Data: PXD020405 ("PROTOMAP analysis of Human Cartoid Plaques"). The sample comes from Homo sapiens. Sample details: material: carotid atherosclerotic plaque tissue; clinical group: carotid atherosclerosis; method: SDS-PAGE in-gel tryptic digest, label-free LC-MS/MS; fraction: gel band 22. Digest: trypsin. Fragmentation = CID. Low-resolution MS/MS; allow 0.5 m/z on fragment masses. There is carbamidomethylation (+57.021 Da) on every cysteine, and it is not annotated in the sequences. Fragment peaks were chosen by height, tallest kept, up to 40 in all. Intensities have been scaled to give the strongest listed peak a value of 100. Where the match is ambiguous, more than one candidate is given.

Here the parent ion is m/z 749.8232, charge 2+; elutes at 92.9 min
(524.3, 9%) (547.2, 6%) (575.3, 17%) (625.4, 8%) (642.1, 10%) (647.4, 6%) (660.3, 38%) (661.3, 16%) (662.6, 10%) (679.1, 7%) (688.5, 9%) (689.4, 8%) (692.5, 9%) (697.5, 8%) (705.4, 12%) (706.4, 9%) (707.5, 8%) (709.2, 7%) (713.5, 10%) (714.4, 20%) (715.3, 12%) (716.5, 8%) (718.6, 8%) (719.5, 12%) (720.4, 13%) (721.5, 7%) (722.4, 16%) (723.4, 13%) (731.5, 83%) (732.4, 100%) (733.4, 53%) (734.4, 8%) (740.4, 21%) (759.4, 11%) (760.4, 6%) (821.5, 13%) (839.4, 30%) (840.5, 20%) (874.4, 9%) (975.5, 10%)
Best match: EGCEAIVDTGTSLM(+15.99) (fair, 75%)
Identified fragments: 524.3 = y5; 547.2 = b5; 625.4 = y6; 660.3 = b6; 661.3 = b6 13C; 722.4 = y7-H2O; 740.4 = y7; 759.4 = b7; 760.4 = b7 13C; 839.4 = y8; 840.5 = y8 13C; 874.4 = b8; 975.5 = b9